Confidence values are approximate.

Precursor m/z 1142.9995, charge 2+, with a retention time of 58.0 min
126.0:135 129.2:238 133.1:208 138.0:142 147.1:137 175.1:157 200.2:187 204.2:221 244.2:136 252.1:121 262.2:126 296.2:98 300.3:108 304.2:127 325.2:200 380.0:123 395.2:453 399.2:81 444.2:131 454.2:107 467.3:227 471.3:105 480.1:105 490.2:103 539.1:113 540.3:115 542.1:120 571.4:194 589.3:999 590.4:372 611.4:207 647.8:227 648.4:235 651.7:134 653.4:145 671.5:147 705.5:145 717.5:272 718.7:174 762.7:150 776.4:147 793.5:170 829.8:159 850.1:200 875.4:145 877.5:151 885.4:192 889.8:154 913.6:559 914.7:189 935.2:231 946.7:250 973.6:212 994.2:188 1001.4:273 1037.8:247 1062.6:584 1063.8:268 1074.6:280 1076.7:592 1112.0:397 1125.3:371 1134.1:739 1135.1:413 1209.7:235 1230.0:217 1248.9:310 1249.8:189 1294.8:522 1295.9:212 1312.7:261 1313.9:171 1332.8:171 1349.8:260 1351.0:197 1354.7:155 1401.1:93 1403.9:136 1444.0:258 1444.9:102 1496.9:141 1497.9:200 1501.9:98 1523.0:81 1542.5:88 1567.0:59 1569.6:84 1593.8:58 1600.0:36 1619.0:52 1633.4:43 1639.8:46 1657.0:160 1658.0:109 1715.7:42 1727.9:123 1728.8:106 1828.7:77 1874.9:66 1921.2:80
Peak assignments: 147.1 y1 +K | 262.2 y2 +D | 589.3 y5 +PTE | 717.5 y6 +K | 913.6 y8 +PV | 1076.7 y9 +Y | 539.1 y9²⁺ | 1248.9 y11 +GD | 1349.8 y12 +T | 1496.9 y13 +F | 1657.0 y14 +C(cam) | 1727.9 y15 +A | 395.2 b3 +SFC(cam) | 1209.7 b10 | 129.2 y1-H2O | 244.2 y2-H2O | 571.4 y5-H2O | 1332.8 y12-NH3 | 1639.8 y14-NH3 | 540.3 b4-H2O | 611.4 b5-H2O | 1354.7 b11-H2O | 1134.1 precursor-H2O²⁺ | 590.4 y5+i | 914.7 y8+i | 1249.8 y11+i | 1351.0 y12+i | 1658.0 y14+i | 1728.8 y15+i
Match: SFC(cam)YAC(cam)FTGDYPVKPTEDK, probability 0.99
Modifications: carbamidomethylation on C3 and carbamidomethylation on C6 | Molecular formula: C102H145N23O33S2 | Bonds covered: 12 of 18 | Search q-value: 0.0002

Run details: Taxon: Arabidopsis thaliana. Experimental condition: material: seedlings; time: 10 days old. Proteolysis was carried out with trypsin. Acquisition was done on Orbitrap Fusion. MS2 resolution: low (0.5 m/z tolerance).